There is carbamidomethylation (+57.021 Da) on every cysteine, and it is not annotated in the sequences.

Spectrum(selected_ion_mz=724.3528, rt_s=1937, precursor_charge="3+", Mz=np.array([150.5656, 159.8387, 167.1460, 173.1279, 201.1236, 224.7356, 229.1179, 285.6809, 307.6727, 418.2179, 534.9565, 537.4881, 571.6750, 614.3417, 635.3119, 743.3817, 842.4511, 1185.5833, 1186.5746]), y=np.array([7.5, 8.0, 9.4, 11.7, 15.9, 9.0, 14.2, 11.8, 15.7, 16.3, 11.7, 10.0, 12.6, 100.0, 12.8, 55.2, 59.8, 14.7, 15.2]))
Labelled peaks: 418.2179 = y3; 614.3417 = y5; 307.6727 = y5++; 743.3817 = y6; 842.4511 = y7; 1185.5833 = y10; 201.1236 = b2; 173.1279 = a2; 229.1179 = ID internal
Assignment: TVFM[+15.9949]QSYIDEVVEPVGWR
Match probability: 0.90
Monoisotopic mass: 2170.0405 Da; Precursor error: -1.8 ppm; Intensity explained: 74%; Bonds covered: 6 of 17; Order not shown by the fragments: T1-V2, F3-I8, D9-V11, P14-V15, G16-R18

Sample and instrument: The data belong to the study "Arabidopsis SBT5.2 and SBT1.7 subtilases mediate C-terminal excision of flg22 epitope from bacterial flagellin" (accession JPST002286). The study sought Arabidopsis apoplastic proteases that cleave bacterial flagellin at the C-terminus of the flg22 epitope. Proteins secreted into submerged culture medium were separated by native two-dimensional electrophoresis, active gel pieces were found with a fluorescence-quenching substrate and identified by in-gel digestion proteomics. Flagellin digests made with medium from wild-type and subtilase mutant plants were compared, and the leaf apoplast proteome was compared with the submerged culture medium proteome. Conditions of this sample: organism: Arabidopsis thaliana; strain: Columbia; material: native 2D gel piece of submerged culture medium; genotype: wild type; medium: B5 liquid medium with 1% sucrose; extract: in-gel Lys-C/trypsin digest. The enzyme used for digestion was trypsin. The instrument was Q Exactive, and the fragmentation method was HCD.